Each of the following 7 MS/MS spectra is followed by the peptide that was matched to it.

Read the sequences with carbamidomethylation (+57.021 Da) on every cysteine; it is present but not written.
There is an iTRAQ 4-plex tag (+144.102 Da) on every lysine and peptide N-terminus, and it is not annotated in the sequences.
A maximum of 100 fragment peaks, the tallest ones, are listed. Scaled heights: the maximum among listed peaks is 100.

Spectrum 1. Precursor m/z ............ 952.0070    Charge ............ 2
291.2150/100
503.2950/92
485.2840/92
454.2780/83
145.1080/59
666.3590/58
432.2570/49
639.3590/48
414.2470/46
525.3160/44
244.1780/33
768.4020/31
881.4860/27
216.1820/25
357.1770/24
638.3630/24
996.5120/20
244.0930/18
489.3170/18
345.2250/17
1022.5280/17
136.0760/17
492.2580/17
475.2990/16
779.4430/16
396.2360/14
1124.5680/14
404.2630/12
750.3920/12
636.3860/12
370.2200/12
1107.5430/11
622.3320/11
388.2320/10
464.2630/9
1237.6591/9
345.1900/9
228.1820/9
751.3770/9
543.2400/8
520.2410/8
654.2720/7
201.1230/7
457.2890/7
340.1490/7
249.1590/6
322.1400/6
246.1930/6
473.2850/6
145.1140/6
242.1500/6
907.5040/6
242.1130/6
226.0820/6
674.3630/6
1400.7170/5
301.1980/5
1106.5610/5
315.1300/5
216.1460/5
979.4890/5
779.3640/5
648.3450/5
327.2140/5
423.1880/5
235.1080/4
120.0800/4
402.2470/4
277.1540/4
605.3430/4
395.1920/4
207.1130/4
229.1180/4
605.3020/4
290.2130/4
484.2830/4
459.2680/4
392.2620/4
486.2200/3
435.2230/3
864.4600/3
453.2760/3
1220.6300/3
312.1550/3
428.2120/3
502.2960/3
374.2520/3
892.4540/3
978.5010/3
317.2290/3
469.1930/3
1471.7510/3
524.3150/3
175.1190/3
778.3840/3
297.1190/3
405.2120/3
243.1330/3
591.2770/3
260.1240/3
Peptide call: VTSAYLQDIENAYK (firm)
Assignments:
- Y immonium, 136.0760
- tag ion, 145.1080
- internal DI-CO, 201.1230
- internal AY-CO, 207.1130
- a1+, 216.1820
- internal DI, 229.1180
- internal AY, 235.1080
- internal TSA-H2O, 242.1130
- internal LQ, 242.1500
- internal IE, 243.1330
- internal QD, 244.0930
- b1+, 244.1780
- internal YL-CO, 249.1590
- internal TSA, 260.1240
- internal YL, 277.1540
- y1+, 291.2150
- internal ENA-H2O, 297.1190
- internal ENA, 315.1300
- a2+, 317.2290
- internal SAY, 322.1400
- b2-H2O+, 327.2140
- b2+, 345.2250
- internal LQD, 357.1770
- a3+, 404.2630
- internal YLQ, 405.2120
- b3-H2O+, 414.2470
- internal TSAY, 423.1880
- internal IENA, 428.2120
- b3+, 432.2570
- internal SAYL, 435.2230
- y2+, 454.2780
- a4+, 475.2990
- b4-H2O+, 485.2840
- internal QDIE, 486.2200
- b4+, 503.2950
- internal YLQD, 520.2410
- y3+, 525.3160
- y4-NH3+, 622.3320
- a5+, 638.3630
- y4+, 639.3590
- b5-H2O+, 648.3450
- b5+, 666.3590
- y5-H2O+, 750.3920
- y5-NH3+, 751.3770
- y5+, 768.4020
- b6+, 779.4430
- y6-NH3+, 864.4600
- y6+, 881.4860
- b7+, 907.5040
- y7-H2O+, 978.5010
- y7-NH3+, 979.4890
- y7+, 996.5120
- b8+, 1022.5280
- y8-H2O+, 1106.5610
- y8-NH3+, 1107.5430
- y8+, 1124.5680
- y9-NH3+, 1220.6300
- y9+, 1237.6591
- y10+, 1400.7170
- y11+, 1471.7510

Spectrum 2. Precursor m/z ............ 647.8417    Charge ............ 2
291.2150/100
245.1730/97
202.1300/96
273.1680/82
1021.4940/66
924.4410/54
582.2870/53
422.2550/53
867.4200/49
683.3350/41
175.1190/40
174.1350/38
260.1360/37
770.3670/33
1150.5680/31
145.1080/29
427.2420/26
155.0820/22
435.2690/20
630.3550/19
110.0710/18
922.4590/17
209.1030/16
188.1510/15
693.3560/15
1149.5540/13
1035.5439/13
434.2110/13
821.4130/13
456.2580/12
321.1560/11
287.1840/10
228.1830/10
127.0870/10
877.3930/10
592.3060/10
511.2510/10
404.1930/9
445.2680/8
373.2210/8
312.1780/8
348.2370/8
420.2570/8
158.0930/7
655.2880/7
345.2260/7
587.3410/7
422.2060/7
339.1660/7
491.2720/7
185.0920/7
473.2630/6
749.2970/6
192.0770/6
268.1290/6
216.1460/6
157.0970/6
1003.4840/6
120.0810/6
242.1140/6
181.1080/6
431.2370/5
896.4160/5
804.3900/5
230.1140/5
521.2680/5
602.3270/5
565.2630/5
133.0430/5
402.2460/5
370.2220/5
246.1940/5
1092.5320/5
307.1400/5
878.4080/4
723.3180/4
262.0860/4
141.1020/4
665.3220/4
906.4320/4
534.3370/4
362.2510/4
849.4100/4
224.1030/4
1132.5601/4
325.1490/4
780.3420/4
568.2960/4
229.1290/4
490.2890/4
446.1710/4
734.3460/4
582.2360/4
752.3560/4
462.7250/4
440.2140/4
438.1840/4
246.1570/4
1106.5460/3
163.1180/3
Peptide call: DLTQTASSTAR (good)
Assignments:
- tag ion, 145.1080
- y1-NH3+, 158.0930
- y1+, 175.1190
- y2-NH3+, 229.1290
- y2+, 246.1570
- b1+, 260.1360
- a2+, 345.2260
- b2+, 373.2210
- b3-H2O+, 456.2580
- y5+, 521.2680
- y6+, 592.3060
- b4+, 602.3270
- y7+, 693.3560
- y8-NH3+, 804.3900
- y8+, 821.4130
- y9+, 922.4590
- y10+, 1035.5439

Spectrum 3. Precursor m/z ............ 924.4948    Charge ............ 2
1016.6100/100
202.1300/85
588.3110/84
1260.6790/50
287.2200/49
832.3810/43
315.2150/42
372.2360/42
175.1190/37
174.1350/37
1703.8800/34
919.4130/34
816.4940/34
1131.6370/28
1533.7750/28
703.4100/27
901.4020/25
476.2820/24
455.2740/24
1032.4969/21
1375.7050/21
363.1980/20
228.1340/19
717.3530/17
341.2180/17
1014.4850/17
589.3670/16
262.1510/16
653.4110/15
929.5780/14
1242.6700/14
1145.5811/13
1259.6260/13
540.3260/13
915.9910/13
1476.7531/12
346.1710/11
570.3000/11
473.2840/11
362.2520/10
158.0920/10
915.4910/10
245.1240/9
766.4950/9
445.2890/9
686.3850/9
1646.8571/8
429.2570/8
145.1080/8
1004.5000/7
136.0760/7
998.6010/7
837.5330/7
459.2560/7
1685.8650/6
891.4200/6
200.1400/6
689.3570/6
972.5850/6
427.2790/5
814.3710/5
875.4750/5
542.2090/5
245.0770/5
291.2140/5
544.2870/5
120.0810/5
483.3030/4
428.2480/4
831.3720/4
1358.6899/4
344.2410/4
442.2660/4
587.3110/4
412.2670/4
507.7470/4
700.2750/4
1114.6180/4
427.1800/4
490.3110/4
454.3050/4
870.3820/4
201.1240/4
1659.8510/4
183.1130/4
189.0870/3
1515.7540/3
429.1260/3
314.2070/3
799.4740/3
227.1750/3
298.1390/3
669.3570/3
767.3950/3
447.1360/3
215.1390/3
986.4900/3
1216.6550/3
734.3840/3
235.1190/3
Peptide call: GLGTDEDSILNLLTSR (firm)
Assignments:
- tag ion, 145.1080
- y1-NH3+, 158.0920
- a1+, 174.1350
- y1+, 175.1190
- internal SI-H2O, 183.1130
- internal TS, 189.0870
- internal LN-CO, 200.1400
- internal SI, 201.1240
- b1+, 202.1300
- internal LT, 215.1390
- internal IL, 227.1750
- internal LN, 228.1340
- internal DE, 245.0770
- y2-NH3+, 245.1240
- y2+, 262.1510
- a2+, 287.2200
- internal SIL, 314.2070
- b2+, 315.2150
- internal ILN, 341.2180
- a3+, 344.2410
- y3-NH3+, 346.1710
- y3+, 363.1980
- b3+, 372.2360
- internal SILN, 428.2480
- internal NLLT, 442.2660
- a4+, 445.2890
- internal DEDS, 447.1360
- internal ILNL, 454.3050
- b4-H2O+, 455.2740
- y4-NH3+, 459.2560
- b4+, 473.2840
- y4+, 476.2820
- b5-H2O+, 570.3000
- b5+, 588.3110
- y5+, 589.3670
- y6-NH3+, 686.3850
- a6+, 689.3570
- y6+, 703.4100
- b6+, 717.3530
- y14++, 767.3950
- y7-NH3+, 799.4740
- b7-H2O+, 814.3710
- y7+, 816.4940
- b7+, 832.3810
- a8+, 891.4200
- b8-H2O+, 901.4020
- parent-H2O++, 915.4910
- parent-H2O++ isotope, 915.9910
- b8+, 919.4130
- y8+, 929.5780
- y9-H2O+, 998.6010
- a9+, 1004.5000
- b9-H2O+, 1014.4850
- y9+, 1016.6100
- b9+, 1032.4969
- y10-NH3+, 1114.6180
- y10+, 1131.6370
- b10+, 1145.5811
- y11-H2O+, 1242.6700
- b11+, 1259.6260
- y11+, 1260.6790
- y12-NH3+, 1358.6899
- y12+, 1375.7050
- y13+, 1476.7531
- y14-H2O+, 1515.7540
- y14+, 1533.7750
- y15+, 1646.8571

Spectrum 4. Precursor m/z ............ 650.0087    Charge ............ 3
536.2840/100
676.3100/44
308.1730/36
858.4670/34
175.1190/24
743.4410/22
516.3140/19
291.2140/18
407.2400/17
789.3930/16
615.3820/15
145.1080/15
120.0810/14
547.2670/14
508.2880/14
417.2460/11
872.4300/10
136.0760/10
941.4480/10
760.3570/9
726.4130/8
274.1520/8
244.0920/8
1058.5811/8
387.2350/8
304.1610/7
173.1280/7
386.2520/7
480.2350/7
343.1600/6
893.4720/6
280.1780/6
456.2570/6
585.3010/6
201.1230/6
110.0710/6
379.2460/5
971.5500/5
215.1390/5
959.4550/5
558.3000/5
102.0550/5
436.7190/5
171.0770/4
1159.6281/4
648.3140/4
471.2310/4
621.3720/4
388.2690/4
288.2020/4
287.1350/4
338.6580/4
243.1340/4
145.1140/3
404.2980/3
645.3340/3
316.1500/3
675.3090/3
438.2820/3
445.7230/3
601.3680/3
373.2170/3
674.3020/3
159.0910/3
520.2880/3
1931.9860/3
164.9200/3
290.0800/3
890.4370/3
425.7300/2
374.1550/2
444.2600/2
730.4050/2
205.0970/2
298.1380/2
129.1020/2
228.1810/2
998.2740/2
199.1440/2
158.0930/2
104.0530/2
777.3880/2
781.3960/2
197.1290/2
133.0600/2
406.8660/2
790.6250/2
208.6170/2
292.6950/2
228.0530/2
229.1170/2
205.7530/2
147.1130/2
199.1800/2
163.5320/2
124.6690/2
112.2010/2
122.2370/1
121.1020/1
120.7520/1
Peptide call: EICELTSIDQVVLER (firm)
Assignments:
- E immonium, 102.0550
- tag ion, 145.1080
- y1-NH3+, 158.0930
- y1+, 175.1190
- b1+, 274.1520
- y2-NH3+, 287.1350
- internal SID-H2O, 298.1380
- y2+, 304.1610
- internal SID, 316.1500
- internal DQV, 343.1600
- b2+, 387.2350
- y3+, 417.2460
- y4+, 516.3140
- b3+, 547.2670
- y5+, 615.3820
- a4+, 648.3140
- b4+, 676.3100
- y6-NH3+, 726.4130
- y6+, 743.4410
- y13++, 781.3960
- b5+, 789.3930
- y7+, 858.4670
- b6-H2O+, 872.4300
- b6+, 890.4370
- b7-H2O+, 959.4550
- y8+, 971.5500
- y9+, 1058.5811
- y10+, 1159.6281

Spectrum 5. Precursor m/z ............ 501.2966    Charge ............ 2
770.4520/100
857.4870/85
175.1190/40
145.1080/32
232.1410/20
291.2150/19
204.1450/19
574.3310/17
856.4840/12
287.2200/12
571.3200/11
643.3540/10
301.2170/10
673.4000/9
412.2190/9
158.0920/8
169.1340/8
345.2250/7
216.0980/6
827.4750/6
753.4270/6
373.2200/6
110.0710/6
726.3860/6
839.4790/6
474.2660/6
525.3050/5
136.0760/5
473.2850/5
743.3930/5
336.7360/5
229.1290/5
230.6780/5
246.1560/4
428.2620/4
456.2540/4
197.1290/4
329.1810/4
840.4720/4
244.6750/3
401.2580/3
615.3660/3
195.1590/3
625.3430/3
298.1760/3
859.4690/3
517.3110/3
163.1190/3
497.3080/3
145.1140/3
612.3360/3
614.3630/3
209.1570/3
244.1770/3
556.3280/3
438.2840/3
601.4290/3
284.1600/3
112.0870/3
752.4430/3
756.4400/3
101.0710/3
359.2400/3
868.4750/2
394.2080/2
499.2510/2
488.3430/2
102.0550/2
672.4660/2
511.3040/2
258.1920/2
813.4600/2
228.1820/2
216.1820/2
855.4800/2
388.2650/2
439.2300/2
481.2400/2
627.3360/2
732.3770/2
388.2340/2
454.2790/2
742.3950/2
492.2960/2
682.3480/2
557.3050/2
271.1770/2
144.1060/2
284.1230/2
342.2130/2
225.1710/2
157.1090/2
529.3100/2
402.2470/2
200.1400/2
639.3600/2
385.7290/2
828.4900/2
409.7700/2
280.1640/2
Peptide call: SPVTNIAR (firm)
Assignments:
- R-NH3 immonium, 112.0870
- tag ion, 145.1080
- y1-H2O+, 157.1090
- y1-NH3+, 158.0920
- internal PV-CO, 169.1340
- y1+, 175.1190
- internal PV, 197.1290
- a1+, 204.1450
- internal TN, 216.0980
- y2-NH3+, 229.1290
- b1+, 232.1410
- y2+, 246.1560
- internal PVT-H2O, 280.1640
- internal PVT, 298.1760
- internal TNI, 329.1810
- y3-NH3+, 342.2130
- y3+, 359.2400
- y7++, 385.7290
- internal PVTN, 412.2190
- b3+, 428.2620
- y4-NH3+, 456.2540
- y4+, 473.2850
- parent-H2O++, 492.2960
- b4-H2O+, 511.3040
- internal PVTNI, 525.3050
- b4+, 529.3100
- y5-NH3+, 557.3050
- y5+, 574.3310
- b5-H2O+, 625.3430
- b5+, 643.3540
- y6+, 673.4000
- y7-H2O+, 752.4430
- y7-NH3+, 753.4270
- b6+, 756.4400
- y7+, 770.4520
- b7+, 827.4750

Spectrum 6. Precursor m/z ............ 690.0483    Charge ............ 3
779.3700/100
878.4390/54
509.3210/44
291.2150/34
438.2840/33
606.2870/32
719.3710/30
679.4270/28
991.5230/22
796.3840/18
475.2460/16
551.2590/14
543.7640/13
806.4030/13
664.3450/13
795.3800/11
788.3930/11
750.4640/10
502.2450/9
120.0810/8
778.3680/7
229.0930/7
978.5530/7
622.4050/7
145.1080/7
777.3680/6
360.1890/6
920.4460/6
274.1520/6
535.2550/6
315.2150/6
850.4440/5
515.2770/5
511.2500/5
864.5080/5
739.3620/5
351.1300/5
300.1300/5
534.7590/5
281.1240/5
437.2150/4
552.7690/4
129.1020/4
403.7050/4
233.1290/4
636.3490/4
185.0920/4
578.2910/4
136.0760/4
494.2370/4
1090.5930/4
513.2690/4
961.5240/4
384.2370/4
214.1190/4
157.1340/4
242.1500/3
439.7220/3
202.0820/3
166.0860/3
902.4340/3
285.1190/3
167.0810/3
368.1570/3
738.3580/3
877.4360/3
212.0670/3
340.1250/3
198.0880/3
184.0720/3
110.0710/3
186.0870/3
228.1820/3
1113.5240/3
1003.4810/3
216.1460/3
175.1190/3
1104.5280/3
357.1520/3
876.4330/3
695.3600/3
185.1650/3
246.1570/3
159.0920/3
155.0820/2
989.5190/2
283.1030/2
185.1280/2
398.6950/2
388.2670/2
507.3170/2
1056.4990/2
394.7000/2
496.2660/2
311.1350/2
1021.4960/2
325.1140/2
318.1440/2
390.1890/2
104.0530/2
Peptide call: EYGGLDVLVNNAGIAFK (firm)
Assignments:
- F immonium, 120.0810
- Y immonium, 136.0760
- tag ion, 145.1080
- internal IA-CO, 157.1340
- internal IA, 185.1280
- internal NA, 186.0870
- internal VN, 214.1190
- internal NN, 229.0930
- internal AGI, 242.1500
- a1+, 246.1570
- b1+, 274.1520
- y1+, 291.2150
- internal NNA, 300.1300
- internal NNAG, 357.1520
- b2+, 437.2150
- y2+, 438.2840
- b3+, 494.2370
- y3+, 509.3210
- b4+, 551.2590
- y4+, 622.4050
- a5+, 636.3490
- b5+, 664.3450
- y5+, 679.4270
- y6+, 750.4640
- b6+, 779.3700
- a7+, 850.4440
- y7+, 864.5080
- b7+, 878.4390
- y8-NH3+, 961.5240
- y8+, 978.5530
- b8+, 991.5230
- b9+, 1090.5930

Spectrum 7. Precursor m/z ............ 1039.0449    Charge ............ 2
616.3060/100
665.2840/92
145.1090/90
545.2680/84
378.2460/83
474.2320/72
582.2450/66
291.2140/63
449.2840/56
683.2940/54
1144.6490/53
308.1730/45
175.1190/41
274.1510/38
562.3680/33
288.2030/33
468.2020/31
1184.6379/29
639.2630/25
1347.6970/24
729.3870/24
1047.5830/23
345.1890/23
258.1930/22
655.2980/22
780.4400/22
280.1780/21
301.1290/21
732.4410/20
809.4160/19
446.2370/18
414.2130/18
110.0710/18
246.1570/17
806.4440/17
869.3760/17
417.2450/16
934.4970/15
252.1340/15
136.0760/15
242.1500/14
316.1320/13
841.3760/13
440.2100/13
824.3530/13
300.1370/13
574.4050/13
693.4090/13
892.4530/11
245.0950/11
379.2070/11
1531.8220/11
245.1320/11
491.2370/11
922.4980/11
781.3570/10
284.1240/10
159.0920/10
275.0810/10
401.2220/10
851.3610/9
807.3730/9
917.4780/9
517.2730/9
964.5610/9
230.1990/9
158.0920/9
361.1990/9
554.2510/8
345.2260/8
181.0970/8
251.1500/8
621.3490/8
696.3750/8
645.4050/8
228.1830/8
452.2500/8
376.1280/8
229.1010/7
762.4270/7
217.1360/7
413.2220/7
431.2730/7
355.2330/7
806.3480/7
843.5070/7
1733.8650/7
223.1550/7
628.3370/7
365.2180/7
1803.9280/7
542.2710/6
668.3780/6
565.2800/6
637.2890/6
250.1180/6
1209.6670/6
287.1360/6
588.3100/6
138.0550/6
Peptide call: LSPGEWNNLIGATYIER (good)
Assignments:
- Y immonium, 136.0760
- tag ion, 145.1090
- y1-NH3+, 158.0920
- W immonium, 159.0920
- y1+, 175.1190
- a1+, 230.1990
- b1+, 258.1930
- y2-NH3+, 287.1360
- b2+, 345.2260
- y3+, 417.2450
- b5+, 628.3370
- y7+, 809.4160
- y8+, 922.4980
Another precursor seems to contribute: EAEAAIYHLQLFEELR [z=2] - y2+ 288.2030, b2+ 345.1890, b3+ 474.2320, b4+ 545.2680, b5+ 616.3060, b6+ 729.3870, y6+ 806.4440, b7+ 892.4530, y7+ 934.4970, y8+ 1047.5830, y9+ 1184.6379, y10+ 1347.6970, y12+ 1531.8220

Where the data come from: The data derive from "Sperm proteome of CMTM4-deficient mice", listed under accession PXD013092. Species sampled: Mus musculus. Recorded for this sample: material: sperm; itraq mix: Cmtm4 knockout and wild type. Cleavage enzyme: trypsin. Which instrument? Q Exactive.